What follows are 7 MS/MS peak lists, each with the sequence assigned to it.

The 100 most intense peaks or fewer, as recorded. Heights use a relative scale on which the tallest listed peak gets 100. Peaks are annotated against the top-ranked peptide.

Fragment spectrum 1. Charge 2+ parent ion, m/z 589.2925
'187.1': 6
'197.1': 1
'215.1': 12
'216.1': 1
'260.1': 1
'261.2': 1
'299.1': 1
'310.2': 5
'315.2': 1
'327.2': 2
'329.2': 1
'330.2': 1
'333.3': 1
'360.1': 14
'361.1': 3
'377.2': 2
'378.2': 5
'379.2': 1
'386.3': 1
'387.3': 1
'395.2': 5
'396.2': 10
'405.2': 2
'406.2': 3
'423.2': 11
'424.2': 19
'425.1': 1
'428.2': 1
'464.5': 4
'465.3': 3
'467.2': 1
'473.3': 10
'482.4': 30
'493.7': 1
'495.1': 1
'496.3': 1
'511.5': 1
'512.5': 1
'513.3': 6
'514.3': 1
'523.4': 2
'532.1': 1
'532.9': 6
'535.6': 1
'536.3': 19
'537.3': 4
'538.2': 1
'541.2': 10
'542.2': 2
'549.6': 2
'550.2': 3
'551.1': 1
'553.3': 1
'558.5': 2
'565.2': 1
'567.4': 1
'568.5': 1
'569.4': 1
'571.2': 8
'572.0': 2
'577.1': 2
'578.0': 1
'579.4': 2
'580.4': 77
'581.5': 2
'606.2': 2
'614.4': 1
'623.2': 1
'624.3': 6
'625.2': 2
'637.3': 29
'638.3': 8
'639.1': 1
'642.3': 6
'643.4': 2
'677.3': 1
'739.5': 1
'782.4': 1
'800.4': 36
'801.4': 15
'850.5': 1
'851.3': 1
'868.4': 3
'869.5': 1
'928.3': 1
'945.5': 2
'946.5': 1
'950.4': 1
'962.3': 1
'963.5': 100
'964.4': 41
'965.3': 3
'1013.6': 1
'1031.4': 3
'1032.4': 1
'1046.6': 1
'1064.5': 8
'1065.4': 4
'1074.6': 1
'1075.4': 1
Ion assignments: 310.2: y2+ +YK, 536.3: y4+ +PE, 637.3: y5+ +T, 800.4: y6+ +Y, 963.5: y7+ +Y, 482.4: y7++, 1064.5: y8+ +T, 532.9: y8++, 215.1: b2+ +LT, 378.2: b3+ +Y, 541.2: b4+ +Y, 642.3: b5+ +T, 868.4: b7+ +PE, 1031.4: b8+ +Y, 473.3: y7-H2O++, 360.1: b3-H2O+, 624.3: b5-H2O+, 187.1: a2+, 513.3: a4+, 580.4: precursor-H2O++, 361.1: b3-H2O+ iso1, 379.2: b3+ iso1, 537.3: y4+ iso1, 542.2: b4+ iso1, 625.2: b5-H2O+ iso1, 638.3: y5+ iso1, 643.4: b5+ iso1, 801.4: y6+ iso1, 869.5: b7+ iso1, 964.4: y7+ iso1, 1032.4: b8+ iso1, 1065.4: y8+ iso1
Peptide matches:
1. LTYYTPEYK, 99%
Molecular formula: C57H80N10O17
Theoretical neutral mass: 1176.5703 Da
Precursor neutral mass: 1176.570 Da

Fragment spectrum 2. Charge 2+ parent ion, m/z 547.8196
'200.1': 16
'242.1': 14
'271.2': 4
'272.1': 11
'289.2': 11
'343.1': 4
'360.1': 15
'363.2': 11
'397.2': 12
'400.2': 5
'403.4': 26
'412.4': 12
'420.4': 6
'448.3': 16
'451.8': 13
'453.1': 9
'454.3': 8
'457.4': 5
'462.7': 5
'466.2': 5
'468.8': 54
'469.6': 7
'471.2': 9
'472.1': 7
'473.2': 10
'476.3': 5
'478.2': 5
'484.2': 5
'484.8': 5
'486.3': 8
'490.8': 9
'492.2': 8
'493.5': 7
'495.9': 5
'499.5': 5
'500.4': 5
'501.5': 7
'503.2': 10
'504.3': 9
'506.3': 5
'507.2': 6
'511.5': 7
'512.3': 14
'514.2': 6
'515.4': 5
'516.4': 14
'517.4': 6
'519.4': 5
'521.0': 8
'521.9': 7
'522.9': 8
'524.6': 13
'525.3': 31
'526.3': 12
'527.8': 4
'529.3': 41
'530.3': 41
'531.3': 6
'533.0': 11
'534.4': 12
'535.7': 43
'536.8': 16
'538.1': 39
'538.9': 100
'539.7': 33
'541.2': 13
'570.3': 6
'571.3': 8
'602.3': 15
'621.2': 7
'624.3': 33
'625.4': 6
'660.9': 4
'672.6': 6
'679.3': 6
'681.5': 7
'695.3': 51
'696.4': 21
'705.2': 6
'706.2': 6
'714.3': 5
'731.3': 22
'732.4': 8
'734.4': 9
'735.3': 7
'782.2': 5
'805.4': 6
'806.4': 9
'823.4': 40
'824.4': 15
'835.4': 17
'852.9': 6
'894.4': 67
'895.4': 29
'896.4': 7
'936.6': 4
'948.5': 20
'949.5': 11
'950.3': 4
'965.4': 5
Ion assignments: 397.2: y3+ +HIK, 525.3: y4+ +Q, 624.3: y5+ +V, 695.3: y6+ +A, 823.4: y7+ +Q, 412.4: y7++, 936.6: y8+ +I, 468.8: y8++, 272.1: b3+ +SAI, 400.2: b4+ +Q, 471.2: b5+ +A, 570.3: b6+ +V, 835.4: b8+ +QH, 948.5: b9+ +I, 242.1: y2-H2O+, 507.2: y4-H2O+, 805.4: y7-H2O+, 806.4: y7-NH3+, 538.9: precursor-H2O++, 526.3: y4+ iso1, 625.4: y5+ iso1, 696.4: y6+ iso1, 824.4: y7+ iso1, 949.5: b9+ iso1
Peptide matches:
1. SAIQAVQHIK, 99%
Molecular formula: C48H83N15O14
Theoretical neutral mass: 1093.6244 Da
Precursor neutral mass: 1093.625 Da

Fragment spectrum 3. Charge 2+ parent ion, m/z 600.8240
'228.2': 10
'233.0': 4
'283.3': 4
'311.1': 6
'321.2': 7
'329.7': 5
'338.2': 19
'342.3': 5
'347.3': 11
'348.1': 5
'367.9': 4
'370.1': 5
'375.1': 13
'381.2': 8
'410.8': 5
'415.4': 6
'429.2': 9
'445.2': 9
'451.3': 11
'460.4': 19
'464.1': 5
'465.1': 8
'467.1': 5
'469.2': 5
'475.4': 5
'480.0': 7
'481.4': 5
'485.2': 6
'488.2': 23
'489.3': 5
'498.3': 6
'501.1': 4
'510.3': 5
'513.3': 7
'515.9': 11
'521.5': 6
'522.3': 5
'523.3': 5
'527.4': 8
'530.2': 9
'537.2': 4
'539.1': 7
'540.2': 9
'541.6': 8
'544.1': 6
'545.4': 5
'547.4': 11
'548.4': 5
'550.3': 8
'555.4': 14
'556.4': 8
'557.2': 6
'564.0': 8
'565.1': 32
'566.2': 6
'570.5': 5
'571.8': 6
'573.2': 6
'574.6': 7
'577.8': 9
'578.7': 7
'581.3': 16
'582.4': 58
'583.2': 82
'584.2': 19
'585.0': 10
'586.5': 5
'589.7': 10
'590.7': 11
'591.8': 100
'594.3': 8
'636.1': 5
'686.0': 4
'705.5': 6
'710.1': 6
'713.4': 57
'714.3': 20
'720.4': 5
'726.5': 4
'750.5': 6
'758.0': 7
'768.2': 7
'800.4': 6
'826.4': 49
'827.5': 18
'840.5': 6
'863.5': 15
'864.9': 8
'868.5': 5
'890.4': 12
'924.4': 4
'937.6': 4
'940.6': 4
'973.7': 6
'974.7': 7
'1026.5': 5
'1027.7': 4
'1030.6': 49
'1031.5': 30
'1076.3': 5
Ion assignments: 338.2: y2+ +YR, 451.3: y3+ +L, 713.4: y5+ +DF, 826.4: y6+ +L, 1030.6: y8+ +GF, 515.9: y8++, 228.2: b3+ +GIG, 375.1: b4+ +F, 488.2: b5+ +L, 750.5: b7+ +DF, 863.5: b8+ +L, 1026.5: b9+ +Y, 321.2: y2-NH3+, 581.3: y4-NH3+, 347.3: a4+, 591.8: precursor-H2O++, 489.3: b5+ iso1, 714.3: y5+ iso1, 827.5: y6+ iso1, 1031.5: y8+ iso1
Peptide matches:
1. GIGFLDFLYR, 99%
Molecular formula: C59H85N13O14
Theoretical neutral mass: 1199.6339 Da
Precursor neutral mass: 1199.633 Da

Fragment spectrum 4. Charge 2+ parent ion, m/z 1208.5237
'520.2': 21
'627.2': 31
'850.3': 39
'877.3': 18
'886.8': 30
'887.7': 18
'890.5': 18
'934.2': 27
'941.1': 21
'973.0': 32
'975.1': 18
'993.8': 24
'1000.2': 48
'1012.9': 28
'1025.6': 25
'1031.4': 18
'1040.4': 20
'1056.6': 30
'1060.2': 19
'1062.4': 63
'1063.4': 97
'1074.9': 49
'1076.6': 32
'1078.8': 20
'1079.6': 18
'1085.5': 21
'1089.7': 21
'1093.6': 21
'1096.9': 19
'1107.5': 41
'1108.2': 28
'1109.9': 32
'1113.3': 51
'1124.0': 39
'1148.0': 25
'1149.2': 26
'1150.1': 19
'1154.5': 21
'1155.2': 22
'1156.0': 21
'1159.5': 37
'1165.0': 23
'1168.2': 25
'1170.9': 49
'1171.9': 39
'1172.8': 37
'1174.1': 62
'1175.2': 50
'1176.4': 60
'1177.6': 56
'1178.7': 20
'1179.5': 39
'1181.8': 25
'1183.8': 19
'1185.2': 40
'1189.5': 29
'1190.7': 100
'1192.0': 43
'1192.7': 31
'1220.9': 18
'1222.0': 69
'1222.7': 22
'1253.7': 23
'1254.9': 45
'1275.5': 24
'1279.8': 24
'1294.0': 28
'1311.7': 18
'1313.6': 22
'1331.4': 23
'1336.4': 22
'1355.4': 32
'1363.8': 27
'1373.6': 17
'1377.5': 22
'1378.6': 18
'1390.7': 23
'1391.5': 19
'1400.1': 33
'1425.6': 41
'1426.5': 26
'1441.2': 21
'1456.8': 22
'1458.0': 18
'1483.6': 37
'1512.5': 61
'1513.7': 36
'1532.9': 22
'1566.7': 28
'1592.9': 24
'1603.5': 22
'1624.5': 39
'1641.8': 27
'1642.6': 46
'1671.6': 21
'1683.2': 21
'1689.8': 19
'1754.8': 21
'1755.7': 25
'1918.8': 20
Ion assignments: 850.3: y8+, 1062.4: y10+ +PD, 1425.6: y13+ +FTD, 1512.5: y14+ +S, 1641.8: y15+ +E, 1754.8: y16+ +I, 1566.7: b14+, 1426.5: y13+ iso1, 1755.7: y16+ iso1
Peptide matches:
1. ELGQAYIESFTDPDGNQDSSDK, 90%
Molecular formula: C101H150N26O43
Theoretical neutral mass: 2415.0350 Da
Precursor neutral mass: 2415.033 Da

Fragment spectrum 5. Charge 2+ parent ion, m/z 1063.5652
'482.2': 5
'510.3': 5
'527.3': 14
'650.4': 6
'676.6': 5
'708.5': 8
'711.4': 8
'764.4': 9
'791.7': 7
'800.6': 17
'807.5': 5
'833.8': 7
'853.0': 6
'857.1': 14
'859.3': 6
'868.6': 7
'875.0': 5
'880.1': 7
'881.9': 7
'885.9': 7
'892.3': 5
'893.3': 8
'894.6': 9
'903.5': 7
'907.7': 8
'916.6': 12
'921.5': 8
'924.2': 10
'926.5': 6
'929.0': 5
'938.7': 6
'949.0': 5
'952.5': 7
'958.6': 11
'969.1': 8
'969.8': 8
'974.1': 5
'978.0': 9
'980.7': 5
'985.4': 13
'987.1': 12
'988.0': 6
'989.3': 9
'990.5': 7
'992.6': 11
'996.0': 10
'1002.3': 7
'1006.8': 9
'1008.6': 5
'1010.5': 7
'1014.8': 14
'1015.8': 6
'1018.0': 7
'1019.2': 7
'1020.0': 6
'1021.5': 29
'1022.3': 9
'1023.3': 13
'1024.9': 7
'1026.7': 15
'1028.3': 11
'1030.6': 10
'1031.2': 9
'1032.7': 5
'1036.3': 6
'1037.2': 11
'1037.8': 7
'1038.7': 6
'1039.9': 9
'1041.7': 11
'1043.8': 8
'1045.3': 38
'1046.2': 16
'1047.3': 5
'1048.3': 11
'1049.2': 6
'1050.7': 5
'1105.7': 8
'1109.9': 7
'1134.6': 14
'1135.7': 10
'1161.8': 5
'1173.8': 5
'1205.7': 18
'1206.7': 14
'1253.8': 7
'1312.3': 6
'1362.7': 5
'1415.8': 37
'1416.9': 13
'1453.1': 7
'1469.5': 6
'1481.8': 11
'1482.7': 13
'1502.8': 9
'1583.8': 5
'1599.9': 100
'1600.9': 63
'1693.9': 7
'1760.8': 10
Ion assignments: 650.4: y6+, 764.4: y7+ +N, 1021.5: y9+ +QE, 1134.6: y10+ +I, 1205.7: y11+ +A, 1415.8: y13+ +PL, 708.5: y13++, 1502.8: y14+ +S, 1599.9: y15+ +P, 800.6: y15++, 857.1: y16++ +L, 527.3: b5+, 711.4: b7+ +PS, 921.5: b9+ +PL, 992.6: b10+ +A, 1105.7: b11+ +I, 1362.7: b13+ +QE, 510.3: b5-NH3+, 903.5: b9-H2O+, 1693.9: b16-NH3+, 1022.3: y9+ iso1, 1135.7: y10+ iso1, 1206.7: y11+ iso1, 1416.9: y13+ iso1, 1600.9: y15+ iso1
Peptide matches:
1. IGENLPSPLAIQENAYGLAR, 99%
Molecular formula: C94H152N26O30
Theoretical neutral mass: 2125.1168 Da
Precursor neutral mass: 2125.116 Da

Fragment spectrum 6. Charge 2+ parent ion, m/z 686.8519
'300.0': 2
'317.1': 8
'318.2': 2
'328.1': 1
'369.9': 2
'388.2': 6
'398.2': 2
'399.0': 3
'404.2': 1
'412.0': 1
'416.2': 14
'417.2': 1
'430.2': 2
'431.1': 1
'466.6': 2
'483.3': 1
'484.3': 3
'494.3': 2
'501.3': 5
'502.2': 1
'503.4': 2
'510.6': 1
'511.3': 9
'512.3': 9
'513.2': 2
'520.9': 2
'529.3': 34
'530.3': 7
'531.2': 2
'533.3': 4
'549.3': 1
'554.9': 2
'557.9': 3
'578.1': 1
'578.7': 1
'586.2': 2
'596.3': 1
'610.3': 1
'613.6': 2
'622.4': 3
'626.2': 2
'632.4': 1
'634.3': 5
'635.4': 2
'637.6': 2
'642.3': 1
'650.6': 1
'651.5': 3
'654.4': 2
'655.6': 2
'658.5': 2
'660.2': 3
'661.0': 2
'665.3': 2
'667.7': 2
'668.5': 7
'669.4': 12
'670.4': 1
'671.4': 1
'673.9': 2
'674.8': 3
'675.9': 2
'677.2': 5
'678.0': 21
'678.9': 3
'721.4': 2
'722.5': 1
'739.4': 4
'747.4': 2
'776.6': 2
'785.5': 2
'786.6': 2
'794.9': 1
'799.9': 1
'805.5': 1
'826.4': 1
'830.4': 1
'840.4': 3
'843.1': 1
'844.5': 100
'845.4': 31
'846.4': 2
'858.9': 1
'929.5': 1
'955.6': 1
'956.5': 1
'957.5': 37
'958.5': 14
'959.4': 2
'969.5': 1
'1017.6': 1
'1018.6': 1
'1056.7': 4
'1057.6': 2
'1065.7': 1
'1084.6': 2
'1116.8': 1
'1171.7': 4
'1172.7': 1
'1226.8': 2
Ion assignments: 533.3: y4+, 634.3: y5+ +T, 844.5: y7+ +PL, 957.5: y8+ +L, 1056.7: y9+ +V, 1171.7: y10+ +D, 317.1: b3+ +SND, 416.2: b4+ +V, 529.3: b5+ +L, 739.4: b7+ +PL, 840.4: b8+ +T, 398.2: b4-H2O+, 511.3: b5-H2O+, 512.3: b5-NH3+, 388.2: a4+, 501.3: a5+, 678.0: precursor-H2O++, 417.2: b4+ iso1, 513.2: b5-NH3+ iso1, 530.3: b5+ iso1, 635.4: y5+ iso1, 845.4: y7+ iso1, 958.5: y8+ iso1, 1057.6: y9+ iso1, 1172.7: y10+ iso1
Peptide matches:
1. SNDVLPLTEQEK, 99%
Molecular formula: C58H97N15O23
Theoretical neutral mass: 1371.6882 Da
Precursor neutral mass: 1371.689 Da

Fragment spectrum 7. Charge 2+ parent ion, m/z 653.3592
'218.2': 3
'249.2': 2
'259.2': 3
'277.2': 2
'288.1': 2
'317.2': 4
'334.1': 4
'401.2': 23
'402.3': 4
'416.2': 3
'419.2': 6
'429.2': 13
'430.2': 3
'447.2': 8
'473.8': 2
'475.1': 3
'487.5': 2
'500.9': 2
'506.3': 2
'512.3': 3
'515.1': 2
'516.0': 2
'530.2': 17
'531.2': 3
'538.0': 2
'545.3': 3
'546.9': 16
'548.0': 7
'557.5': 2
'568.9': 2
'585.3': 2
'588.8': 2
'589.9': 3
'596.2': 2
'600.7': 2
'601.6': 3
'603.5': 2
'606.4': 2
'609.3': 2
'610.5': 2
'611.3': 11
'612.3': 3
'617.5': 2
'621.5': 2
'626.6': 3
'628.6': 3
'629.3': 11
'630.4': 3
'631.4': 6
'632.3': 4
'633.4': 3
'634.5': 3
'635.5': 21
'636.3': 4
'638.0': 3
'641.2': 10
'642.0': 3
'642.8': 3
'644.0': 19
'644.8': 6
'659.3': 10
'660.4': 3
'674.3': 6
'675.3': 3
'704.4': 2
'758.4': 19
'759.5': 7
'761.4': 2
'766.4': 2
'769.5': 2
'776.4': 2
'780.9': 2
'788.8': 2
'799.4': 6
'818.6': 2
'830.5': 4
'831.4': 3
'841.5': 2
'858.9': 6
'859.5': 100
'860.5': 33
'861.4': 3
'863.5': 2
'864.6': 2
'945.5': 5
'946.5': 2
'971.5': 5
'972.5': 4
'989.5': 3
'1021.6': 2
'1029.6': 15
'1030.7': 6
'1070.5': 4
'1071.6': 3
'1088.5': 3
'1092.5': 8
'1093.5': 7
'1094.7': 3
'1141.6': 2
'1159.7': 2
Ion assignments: 218.2: y2+ +AK, 317.2: y3+ +V, 416.2: y4+ +V, 659.3: y6+ +EN, 758.4: y7+ +V, 859.5: y8+ +T, 1029.6: y10+ +GI, 277.2: b2+ +EF, 334.1: b3+ +G, 447.2: b4+ +I, 776.4: b7+ +TVE, 989.5: b9+ +NV, 1088.5: b10+ +V, 512.3: y5-H2O+, 841.5: y8-H2O+, 429.2: b4-H2O+, 629.3: b6-H2O+, 971.5: b9-H2O+, 1070.5: b10-H2O+, 1141.6: b11-H2O+, 419.2: a4+, 530.2: b5-H2O+ or y5+, 644.0: precursor-H2O++, 630.4: b6-H2O+ iso1, 660.4: y6+ iso1, 759.5: y7+ iso1, 860.5: y8+ iso1, 1030.7: y10+ iso1
Peptide matches:
1. EFGITVENVVAK, 99%
Molecular formula: C59H96N14O19
Theoretical neutral mass: 1304.6976 Da
Precursor neutral mass: 1304.704 Da

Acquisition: Taxon: Ceratopteris richardii. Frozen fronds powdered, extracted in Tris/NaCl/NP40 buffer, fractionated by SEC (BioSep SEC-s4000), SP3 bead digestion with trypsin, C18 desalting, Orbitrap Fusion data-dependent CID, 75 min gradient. Cleaved with trypsin. Instrument used: Orbitrap Fusion. MS2 resolution: low (0.5 m/z tolerance).